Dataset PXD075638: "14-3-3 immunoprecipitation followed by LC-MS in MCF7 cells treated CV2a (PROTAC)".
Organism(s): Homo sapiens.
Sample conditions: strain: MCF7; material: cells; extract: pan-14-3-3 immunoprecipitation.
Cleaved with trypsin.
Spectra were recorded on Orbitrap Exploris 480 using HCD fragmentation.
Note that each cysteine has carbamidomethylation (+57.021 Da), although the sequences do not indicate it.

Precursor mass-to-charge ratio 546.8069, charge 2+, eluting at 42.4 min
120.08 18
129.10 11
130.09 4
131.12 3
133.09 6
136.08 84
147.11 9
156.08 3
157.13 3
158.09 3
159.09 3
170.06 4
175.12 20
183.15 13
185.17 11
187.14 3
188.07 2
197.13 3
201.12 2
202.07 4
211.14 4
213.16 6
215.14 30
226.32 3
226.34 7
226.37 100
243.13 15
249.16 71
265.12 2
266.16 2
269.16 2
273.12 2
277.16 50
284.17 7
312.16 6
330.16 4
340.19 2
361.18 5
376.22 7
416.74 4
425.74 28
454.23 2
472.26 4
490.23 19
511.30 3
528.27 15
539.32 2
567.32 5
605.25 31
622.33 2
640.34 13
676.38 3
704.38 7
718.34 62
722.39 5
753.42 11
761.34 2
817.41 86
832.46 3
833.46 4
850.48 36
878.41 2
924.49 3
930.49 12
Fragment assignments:
mz,ion
147.11,y1
284.17,y2
511.30,y4
640.34,y5
753.42,y6
850.48,y7
425.74,y7 2+
243.13,b2
340.19,b3
129.10,y1-H2O
130.09,y1-NH3
266.16,y2-H2O
622.33,y5-H2O
832.46,y7-H2O
833.46,y7-NH3
416.74,y7-H2O 2+
215.14,a2
Shortlist:
1) LEPLENLHK | very strong, 99%
Modifications: none
Mass error: +1.6 ppm
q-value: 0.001
Observed mass: 1091.599 Da
Cleavage: one end was not made by the enzyme
Residues whose order the peaks leave open: L1-E2, N6-L7